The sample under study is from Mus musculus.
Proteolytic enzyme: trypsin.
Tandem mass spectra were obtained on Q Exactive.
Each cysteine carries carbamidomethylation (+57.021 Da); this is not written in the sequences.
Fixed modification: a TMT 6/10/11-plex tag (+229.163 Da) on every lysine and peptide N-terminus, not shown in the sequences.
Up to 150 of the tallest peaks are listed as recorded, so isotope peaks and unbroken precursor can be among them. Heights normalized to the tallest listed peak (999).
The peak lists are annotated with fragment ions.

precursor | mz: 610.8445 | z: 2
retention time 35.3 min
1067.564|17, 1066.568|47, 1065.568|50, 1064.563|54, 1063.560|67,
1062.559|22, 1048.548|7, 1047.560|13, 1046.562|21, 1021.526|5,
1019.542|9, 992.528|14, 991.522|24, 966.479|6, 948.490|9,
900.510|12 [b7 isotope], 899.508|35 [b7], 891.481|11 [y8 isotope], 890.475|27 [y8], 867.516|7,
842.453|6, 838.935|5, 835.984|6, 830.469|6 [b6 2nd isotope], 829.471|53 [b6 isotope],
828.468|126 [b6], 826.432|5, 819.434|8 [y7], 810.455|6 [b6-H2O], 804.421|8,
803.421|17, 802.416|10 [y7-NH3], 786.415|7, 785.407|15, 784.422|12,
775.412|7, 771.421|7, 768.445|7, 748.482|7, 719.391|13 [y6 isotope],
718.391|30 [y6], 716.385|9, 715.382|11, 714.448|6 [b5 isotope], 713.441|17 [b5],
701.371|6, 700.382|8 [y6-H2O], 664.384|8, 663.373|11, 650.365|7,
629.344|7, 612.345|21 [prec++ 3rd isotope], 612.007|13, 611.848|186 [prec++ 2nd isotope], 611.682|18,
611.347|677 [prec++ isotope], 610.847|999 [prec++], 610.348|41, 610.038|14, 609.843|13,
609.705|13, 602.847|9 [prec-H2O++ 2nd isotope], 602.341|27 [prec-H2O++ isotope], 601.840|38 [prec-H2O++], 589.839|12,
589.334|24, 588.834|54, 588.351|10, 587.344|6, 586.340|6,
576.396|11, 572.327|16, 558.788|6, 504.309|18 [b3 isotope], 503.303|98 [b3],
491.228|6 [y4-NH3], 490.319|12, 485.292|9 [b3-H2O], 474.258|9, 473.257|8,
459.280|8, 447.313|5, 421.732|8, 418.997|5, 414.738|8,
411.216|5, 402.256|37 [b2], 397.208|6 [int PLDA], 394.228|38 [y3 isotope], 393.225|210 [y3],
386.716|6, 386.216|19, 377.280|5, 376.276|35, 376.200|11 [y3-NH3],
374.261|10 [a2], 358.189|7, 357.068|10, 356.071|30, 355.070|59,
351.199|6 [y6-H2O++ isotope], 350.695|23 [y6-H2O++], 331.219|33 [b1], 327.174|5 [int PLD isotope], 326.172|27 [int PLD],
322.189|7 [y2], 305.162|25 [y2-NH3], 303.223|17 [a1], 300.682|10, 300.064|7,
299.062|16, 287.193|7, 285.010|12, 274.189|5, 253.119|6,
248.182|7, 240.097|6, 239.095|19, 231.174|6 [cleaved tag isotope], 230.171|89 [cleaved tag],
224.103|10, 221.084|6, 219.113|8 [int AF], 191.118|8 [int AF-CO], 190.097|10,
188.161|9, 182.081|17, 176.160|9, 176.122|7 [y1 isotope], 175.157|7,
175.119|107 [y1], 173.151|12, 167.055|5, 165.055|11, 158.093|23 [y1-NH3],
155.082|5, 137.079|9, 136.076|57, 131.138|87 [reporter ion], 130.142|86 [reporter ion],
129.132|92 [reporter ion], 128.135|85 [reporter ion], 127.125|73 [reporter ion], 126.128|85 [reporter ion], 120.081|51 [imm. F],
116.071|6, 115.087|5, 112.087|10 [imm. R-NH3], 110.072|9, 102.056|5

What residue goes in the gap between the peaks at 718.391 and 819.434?
The difference is 101.043, which corresponds to threonine (T), residue mass 101.048.

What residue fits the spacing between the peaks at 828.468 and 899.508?
Spacing 71.040 -> alanine (A), residue mass 71.037.

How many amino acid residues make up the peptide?
Residues: 9.

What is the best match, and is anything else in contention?
TATPLDAFR
How sure: very strong, 99%